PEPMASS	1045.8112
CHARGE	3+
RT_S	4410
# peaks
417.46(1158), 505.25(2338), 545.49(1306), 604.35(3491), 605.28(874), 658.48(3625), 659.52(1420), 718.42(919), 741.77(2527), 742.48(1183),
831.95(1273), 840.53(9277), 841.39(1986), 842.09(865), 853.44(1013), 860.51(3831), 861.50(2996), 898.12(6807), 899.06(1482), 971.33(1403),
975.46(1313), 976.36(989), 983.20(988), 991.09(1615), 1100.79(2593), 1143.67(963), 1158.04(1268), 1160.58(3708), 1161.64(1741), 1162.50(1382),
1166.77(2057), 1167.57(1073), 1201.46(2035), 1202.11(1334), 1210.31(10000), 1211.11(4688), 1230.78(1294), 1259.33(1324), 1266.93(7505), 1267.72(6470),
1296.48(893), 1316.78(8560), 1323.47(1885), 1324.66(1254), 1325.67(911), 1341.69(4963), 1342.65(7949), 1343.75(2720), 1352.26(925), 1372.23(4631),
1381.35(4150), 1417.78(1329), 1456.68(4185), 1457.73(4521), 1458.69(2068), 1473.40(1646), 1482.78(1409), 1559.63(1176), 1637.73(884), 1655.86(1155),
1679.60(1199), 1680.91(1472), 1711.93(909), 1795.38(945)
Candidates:
1. [Acetyl]-FWEVISDEHGVDPTGTYQGDSDLQLER: 80%
Neutral mass: 3134.412 Da
Identified fragments:
ion	m/z
b3	505.25
y4	545.49
b4	604.35
b4 M+1	605.28
y5	658.48
y5 M+1	659.52
y13++	741.77
y15++	840.53
y7	860.51
y16++	898.12
y8	975.46
y8 M+1	976.36
y26+++	983.20
y10-NH3	1143.67
y10	1160.58
y10 M+1	1161.64
y21++	1166.77
y22++	1210.31
b22-H2O++	1230.78
y23++	1266.93
b23++	1296.48
b11	1341.69
b12	1456.68
b12 M+1	1457.73
b15	1711.93

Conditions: Source organism: Trypanosoma cruzi Dm28c. The digest was prepared with trypsin. Data acquired on LTQ Orbitrap XL ETD. The fragment scans are low resolution (about ±0.5 m/z).